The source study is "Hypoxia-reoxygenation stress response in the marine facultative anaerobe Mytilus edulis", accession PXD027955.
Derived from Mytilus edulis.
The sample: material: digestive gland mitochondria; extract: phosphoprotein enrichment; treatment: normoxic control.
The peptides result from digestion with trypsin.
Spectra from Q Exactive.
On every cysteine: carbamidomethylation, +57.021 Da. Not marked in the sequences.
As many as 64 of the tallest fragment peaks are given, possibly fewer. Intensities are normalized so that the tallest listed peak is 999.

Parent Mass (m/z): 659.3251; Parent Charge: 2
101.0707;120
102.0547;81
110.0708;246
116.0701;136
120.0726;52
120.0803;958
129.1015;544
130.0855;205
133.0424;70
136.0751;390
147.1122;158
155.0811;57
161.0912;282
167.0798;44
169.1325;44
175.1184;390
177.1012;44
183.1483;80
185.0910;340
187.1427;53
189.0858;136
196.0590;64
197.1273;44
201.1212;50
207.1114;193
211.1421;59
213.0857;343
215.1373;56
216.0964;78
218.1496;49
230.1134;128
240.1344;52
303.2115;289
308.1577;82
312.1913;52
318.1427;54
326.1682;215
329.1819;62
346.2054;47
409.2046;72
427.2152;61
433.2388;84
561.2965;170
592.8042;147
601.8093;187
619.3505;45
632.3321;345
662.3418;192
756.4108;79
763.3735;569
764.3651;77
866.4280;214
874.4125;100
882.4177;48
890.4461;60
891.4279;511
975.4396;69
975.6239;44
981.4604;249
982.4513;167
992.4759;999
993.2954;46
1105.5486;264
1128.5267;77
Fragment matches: 175.12 = y1 +R | 303.21 = y2 +K | 561.30 = y4 +EE | 632.33 = y5 +A | 763.37 = y6 +M | 891.43 = y7 +Q | 992.48 = y8 +T | 601.81 = y10^2 +PL | 213.09 = b2 +DP | 326.17 = b3 +L | 427.22 = b4 +T | 592.80 = y10-H2O^2 | 308.16 = b3-H2O | 409.20 = b4-H2O | 185.09 = a2 | 183.15 = internal-PL-CO | 187.14 = internal-LT-CO | 197.13 = internal-LT-H2O | 211.14 = internal-PL | 215.14 = internal-LT | 230.11 = internal-TQ | 312.19 = internal-PLT | 101.07 = imm Q | 102.05 = imm E
Candidate: DPLTQMAEEKR
Chance of being right: 99%
Chemical formula: C54H92N16O20S
Theoretical neutral mass: 1316.6395 Da
Bonds covered: 9 of 10
From protein: SEPT7 (MEDL_45425, A0A8S3TVI5)
Stretches of unproven order: none